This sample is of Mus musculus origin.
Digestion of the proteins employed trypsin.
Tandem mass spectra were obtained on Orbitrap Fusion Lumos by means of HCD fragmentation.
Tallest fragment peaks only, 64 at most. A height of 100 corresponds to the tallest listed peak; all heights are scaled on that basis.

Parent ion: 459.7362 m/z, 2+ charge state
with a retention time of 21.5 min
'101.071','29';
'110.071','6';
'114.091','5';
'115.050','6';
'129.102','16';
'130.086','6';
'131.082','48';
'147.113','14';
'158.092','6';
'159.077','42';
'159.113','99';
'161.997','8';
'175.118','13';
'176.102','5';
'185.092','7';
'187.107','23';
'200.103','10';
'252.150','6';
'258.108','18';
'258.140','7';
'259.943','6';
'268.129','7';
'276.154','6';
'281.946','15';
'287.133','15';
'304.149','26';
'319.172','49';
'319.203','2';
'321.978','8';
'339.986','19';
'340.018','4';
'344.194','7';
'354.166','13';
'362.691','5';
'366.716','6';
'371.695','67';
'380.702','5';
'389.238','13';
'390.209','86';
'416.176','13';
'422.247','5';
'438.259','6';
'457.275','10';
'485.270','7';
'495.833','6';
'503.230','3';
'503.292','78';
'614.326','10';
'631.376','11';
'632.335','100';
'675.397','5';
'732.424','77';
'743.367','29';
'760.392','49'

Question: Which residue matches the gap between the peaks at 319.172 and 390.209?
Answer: Measured gap 71.037 versus residue mass 71.037: a match to alanine (A).

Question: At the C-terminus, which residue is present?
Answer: Arginine, i.e. R.

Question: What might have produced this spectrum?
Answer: {"SAQELAGSR": "99%"}

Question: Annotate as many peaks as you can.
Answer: 101.071 = imm Q; 131.082 = a2; 158.092 = y1-NH3; 159.077 = b2; 175.118 = y1; 200.103 = AQ internal; 252.150 = y5++; 258.108 = QE internal; 287.133 = b3; 319.172 = y3; 371.695 = y7-H2O++; 380.702 = y7++; 390.209 = y4; 416.176 = b4; 503.292 = y5; 614.326 = y6-H2O; 632.335 = y6; 743.367 = y7-NH3; 760.392 = y7